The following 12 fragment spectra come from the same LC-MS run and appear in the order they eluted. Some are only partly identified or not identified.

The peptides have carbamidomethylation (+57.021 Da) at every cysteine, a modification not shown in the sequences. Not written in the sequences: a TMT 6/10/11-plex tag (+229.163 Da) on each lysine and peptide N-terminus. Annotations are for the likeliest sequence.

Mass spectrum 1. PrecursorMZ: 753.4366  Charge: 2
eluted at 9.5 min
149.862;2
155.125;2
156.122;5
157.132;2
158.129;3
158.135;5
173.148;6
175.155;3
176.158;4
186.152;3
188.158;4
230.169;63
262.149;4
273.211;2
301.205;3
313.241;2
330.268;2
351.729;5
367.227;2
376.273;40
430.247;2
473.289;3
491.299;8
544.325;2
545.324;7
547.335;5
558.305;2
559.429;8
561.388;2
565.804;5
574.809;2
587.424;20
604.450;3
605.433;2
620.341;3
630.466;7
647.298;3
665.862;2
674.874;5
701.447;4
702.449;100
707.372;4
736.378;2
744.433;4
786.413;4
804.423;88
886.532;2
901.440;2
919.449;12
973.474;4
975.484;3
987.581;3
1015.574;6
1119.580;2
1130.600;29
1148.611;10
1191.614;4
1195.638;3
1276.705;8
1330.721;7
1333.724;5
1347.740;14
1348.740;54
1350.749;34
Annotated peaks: 376.273 -> y1+ | 491.299 -> y2+ | 620.341 -> y3+ | 707.372 -> y4+ | 804.423 -> y5+ | 919.449 -> y6+ | 587.424 -> b1+ | 702.449 -> b2+ | 886.532 -> b4+ | 1015.574 -> b5+ | 1130.600 -> b6+ | 565.804 -> b6++ | 473.289 -> y2-H2O+ | 786.413 -> y5-H2O+ | 901.440 -> y6-H2O+ | 559.429 -> a1+ | 987.581 -> a5+ | 744.433 -> parent-H2O++ | 230.169 -> tag ion
Top candidate: KDPSEDK - 90%
Calculated monoisotopic mass: 1504.8706 Da; Precursor mass error: -7.9 ppm; Backbone bonds with an ion: 6 of 6; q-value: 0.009

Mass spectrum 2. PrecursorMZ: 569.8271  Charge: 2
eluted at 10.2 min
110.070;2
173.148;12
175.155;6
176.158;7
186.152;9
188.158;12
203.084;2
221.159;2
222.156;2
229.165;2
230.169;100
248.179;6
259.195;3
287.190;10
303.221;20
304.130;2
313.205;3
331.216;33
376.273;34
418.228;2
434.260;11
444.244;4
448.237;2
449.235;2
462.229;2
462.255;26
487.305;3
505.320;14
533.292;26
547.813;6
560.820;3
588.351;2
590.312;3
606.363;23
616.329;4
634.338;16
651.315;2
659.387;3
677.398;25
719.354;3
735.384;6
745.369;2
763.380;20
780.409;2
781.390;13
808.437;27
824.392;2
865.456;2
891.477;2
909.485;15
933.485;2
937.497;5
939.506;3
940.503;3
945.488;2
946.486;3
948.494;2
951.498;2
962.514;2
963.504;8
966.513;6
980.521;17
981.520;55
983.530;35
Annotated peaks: no assignments
Top candidate: no confident match

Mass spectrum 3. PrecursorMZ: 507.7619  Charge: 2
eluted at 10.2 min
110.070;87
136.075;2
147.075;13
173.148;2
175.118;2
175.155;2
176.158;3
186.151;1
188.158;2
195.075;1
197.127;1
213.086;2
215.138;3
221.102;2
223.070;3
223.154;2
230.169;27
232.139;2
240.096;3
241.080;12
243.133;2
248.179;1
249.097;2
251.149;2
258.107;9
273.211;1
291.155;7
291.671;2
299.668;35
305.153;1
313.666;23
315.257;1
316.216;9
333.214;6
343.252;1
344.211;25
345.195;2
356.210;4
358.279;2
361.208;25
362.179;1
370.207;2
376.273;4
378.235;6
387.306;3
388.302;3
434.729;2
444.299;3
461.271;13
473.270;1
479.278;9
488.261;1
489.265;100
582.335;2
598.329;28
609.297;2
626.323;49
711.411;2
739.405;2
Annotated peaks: no assignments
Top candidate: none found

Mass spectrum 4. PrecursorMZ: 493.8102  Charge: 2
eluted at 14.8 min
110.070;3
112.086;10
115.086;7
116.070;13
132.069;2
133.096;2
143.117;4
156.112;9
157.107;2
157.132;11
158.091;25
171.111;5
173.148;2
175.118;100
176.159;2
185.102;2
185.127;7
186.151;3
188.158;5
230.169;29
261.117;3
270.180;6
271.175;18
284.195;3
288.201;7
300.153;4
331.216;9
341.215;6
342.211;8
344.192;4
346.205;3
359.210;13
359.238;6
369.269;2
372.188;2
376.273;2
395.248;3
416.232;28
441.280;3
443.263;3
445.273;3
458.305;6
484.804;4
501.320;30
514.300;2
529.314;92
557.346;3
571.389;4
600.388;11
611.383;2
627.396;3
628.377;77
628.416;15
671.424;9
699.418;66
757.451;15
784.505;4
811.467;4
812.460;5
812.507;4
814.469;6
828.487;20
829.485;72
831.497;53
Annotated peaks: 175.118 -> y1+ | 288.201 -> y2+ | 359.238 -> y3+ | 458.305 -> y4+ | 571.389 -> y5+ | 628.416 -> y6+ | 359.210 -> b1+ | 416.232 -> b2+ | 529.314 -> b3+ | 628.377 -> b4+ | 699.418 -> b5+ | 812.507 -> b6+ | 157.107 -> y1-H2O+ | 158.091 -> y1-NH3+ | 271.175 -> y2-NH3+ | 342.211 -> y3-NH3+ | 441.280 -> y4-NH3+ | 611.383 -> y6-NH3+ | 331.216 -> a1+ | 501.320 -> a3+ | 600.388 -> a4+ | 671.424 -> a5+ | 784.505 -> a6+ | 484.804 -> parent-H2O++ | 143.117 -> internal GI-CO | 157.132 -> internal AL-CO | 171.111 -> internal GI | 185.127 -> internal AL | 270.180 -> internal GIV | 284.195 -> internal IVA | 341.215 -> internal GIVA | 112.086 -> immonium R-NH3 | 230.169 -> tag ion
Top candidate: EGIVALR - 85%; alternatively anything else - 15%
Calculated monoisotopic mass: 985.6123 Da; Precursor mass error: -6.6 ppm; Backbone bonds with an ion: 6 of 6; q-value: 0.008

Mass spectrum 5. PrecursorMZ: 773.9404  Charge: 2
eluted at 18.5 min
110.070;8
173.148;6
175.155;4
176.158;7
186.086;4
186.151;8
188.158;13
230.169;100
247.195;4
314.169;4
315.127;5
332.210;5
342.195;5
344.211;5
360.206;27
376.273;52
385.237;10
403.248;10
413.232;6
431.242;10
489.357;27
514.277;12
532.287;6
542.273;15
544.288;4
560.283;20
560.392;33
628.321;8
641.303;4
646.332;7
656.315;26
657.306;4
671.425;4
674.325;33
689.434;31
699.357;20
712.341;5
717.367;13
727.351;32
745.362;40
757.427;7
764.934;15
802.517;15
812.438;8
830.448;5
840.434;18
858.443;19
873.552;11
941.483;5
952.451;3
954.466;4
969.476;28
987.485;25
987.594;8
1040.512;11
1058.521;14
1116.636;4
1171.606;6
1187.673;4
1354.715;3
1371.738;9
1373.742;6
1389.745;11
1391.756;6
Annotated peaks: 376.273 -> y1+ | 489.357 -> y2+ | 560.392 -> y3+ | 689.434 -> y4+ | 802.517 -> y5+ | 745.362 -> b5+ | 858.443 -> b6+ | 987.485 -> b7+ | 1058.521 -> b8+ | 1171.606 -> b9+ | 671.425 -> y4-H2O+ | 542.273 -> b3-NH3+ | 727.351 -> b5-H2O+ | 840.434 -> b6-H2O+ | 969.476 -> b7-H2O+ | 1040.512 -> b8-H2O+ | 717.367 -> a5+ | 830.448 -> a6+ | 764.934 -> parent-H2O++ | 186.086 -> internal NA | 314.169 -> internal LEA | 230.169 -> tag ion
Top candidate: QSNADLEALK - 50%; alternatively QSNALDEALK - 15%; alternatively anything else - 35%
The order of two neighbouring residues is in doubt.

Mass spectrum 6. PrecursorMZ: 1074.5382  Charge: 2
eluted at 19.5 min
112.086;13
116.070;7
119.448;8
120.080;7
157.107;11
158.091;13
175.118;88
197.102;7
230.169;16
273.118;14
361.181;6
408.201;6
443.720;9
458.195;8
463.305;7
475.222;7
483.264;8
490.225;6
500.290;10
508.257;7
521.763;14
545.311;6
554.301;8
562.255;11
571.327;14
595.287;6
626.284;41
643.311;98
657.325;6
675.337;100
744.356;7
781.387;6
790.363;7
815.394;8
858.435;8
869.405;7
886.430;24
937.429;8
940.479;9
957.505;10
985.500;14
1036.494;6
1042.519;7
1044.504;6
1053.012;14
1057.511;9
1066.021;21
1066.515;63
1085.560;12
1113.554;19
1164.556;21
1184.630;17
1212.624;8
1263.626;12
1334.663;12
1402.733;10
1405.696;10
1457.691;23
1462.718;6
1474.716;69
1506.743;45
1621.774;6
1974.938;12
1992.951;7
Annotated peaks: no assignments
Top candidate: unidentified

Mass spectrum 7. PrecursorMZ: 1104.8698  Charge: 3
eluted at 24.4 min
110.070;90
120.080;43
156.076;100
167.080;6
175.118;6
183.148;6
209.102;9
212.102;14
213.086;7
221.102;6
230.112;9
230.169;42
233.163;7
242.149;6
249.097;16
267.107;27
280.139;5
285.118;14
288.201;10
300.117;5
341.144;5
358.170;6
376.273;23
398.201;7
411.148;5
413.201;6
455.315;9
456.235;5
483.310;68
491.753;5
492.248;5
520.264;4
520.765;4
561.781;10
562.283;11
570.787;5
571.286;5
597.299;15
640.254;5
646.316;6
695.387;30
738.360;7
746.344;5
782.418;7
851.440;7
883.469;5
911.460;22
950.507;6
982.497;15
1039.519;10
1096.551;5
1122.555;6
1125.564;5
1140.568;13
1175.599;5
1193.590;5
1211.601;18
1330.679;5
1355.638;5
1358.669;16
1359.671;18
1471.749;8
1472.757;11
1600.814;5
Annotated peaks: no assignments
Top candidate: no peptide assigned

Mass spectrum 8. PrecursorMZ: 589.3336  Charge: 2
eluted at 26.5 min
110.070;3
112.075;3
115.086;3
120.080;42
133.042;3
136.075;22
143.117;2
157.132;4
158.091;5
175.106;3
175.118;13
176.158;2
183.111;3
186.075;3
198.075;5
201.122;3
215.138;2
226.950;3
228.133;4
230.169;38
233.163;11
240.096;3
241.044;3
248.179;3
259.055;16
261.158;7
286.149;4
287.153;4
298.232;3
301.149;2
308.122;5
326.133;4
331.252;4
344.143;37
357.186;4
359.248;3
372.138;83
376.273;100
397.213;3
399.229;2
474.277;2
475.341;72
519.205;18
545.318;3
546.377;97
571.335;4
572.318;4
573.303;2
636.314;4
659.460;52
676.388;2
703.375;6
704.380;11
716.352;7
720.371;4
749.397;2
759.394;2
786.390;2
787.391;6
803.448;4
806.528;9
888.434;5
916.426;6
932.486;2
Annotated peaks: no assignments
Top candidate: no peptide assigned

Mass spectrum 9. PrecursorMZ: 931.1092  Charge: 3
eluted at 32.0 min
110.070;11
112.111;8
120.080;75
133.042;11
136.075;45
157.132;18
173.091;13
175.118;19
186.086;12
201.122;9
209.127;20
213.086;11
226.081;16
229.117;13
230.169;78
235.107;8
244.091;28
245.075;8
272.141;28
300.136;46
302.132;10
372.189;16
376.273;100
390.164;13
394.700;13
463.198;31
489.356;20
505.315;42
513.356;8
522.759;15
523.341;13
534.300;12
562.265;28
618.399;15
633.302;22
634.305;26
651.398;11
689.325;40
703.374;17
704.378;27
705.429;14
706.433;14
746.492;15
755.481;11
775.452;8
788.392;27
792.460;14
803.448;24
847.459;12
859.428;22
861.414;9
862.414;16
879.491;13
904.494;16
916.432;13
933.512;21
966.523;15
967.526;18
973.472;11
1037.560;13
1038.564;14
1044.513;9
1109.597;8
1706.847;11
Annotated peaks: no assignments
Top candidate: no peptide assigned

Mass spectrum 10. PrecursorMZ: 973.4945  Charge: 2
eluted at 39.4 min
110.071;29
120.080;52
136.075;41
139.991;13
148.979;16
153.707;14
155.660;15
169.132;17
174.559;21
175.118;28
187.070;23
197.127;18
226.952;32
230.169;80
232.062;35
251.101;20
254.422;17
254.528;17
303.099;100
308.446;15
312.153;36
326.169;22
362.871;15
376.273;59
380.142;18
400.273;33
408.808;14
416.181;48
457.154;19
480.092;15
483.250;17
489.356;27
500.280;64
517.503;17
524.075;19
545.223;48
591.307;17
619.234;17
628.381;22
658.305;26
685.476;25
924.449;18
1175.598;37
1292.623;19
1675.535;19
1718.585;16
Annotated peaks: no assignments
Top candidate: no confident match

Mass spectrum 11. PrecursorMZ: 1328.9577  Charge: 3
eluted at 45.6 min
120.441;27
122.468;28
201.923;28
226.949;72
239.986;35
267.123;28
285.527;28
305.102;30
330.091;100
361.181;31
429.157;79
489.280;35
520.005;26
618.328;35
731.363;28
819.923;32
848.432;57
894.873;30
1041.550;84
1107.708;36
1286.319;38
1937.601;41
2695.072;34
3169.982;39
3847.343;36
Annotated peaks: no assignments
Top candidate: no reliable match

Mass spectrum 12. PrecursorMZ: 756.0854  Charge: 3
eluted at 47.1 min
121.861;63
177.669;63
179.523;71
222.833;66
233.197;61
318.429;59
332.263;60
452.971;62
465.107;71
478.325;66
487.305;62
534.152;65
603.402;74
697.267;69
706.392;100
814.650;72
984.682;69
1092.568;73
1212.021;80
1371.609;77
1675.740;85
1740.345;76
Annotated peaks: no assignments
Top candidate: none found

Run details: Cleaved with trypsin. The technique used to fragment the peptides was HCD.